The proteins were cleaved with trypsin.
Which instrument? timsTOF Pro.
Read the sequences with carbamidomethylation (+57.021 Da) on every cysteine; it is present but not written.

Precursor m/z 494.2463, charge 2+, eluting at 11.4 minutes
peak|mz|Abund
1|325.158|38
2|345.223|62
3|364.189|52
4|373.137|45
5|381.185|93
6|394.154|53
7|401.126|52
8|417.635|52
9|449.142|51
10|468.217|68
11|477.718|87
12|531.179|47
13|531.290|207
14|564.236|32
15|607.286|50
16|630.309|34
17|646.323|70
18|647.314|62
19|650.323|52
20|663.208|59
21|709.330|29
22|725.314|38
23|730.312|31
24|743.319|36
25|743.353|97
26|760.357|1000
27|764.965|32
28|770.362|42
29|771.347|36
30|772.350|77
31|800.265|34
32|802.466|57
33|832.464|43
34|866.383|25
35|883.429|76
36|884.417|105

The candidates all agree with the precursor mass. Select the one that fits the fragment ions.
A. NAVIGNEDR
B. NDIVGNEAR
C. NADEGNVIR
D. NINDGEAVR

Answer: D
b and y ions with a match: 0 for A, 0 for B, 0 for C and 4 for D.

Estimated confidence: near certain
Matched peaks: 345.223 -> y3 | 373.137 -> internal DGEA | 531.290 -> y5 | 646.323 -> y6 | 743.319 -> y7-NH3 | 760.357 -> y7